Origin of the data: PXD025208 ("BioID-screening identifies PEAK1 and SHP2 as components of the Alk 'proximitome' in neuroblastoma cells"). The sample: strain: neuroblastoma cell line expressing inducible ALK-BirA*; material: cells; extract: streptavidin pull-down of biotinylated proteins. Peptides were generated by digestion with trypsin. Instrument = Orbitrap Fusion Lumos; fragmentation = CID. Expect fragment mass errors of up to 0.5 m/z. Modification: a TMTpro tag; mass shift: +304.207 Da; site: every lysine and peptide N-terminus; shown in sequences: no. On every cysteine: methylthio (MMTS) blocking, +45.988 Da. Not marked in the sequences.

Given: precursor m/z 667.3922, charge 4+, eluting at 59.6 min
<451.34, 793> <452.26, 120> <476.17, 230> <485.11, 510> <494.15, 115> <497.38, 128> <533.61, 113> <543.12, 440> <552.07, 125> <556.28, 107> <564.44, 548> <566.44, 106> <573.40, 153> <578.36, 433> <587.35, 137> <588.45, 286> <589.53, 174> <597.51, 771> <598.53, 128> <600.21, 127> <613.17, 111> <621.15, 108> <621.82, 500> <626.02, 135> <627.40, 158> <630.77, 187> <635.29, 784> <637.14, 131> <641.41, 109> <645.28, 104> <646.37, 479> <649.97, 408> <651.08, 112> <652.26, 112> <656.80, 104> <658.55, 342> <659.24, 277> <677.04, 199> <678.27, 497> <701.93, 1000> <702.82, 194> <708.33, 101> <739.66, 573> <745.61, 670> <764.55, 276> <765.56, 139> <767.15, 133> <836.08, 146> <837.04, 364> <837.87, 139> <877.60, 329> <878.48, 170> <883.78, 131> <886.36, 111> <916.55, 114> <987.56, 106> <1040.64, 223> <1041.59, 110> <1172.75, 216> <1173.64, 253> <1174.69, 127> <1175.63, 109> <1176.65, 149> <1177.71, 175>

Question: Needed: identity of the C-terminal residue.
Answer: K, lysine.

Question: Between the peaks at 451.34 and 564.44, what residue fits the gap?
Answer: Observed difference: 113.10. Matching residue: leucine or isoleucine (L/I). Residue mass: 113.08.

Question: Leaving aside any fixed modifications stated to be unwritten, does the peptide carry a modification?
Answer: No.

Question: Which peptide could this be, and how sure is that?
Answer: KSENTAIHHYLEALK
Match probability: 99%
Lower-ranked matches: n/a

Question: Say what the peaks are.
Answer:
701.93  b_13+++
451.34  y_1+
635.29  b_11+++ or y_3+
597.51  b_10+++
745.61  b_8++
739.66  b_14+++
564.44  y_2+
678.27  b_12+++
543.12  b_9+++
877.60  y_5+
764.55  y_4+
1040.64  y_6+
677.04  b_7++
1177.71  y_7+
878.48  y_5+ isotope
765.56  y_4+ isotope
452.26  y_1+ isotope
1041.59  y_6+ isotope

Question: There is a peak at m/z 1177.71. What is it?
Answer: The signal at m/z 1177.71 is annotated y_7+: the last 7 residues (HYLEALK), charge 1+.

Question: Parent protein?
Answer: Interferon-induced protein with tetratricopeptide repeats 5 (IFIT5, Q13325), residues 391 to 405.

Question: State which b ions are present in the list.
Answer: b7, b8, b9, b10, b12, b13 and b14.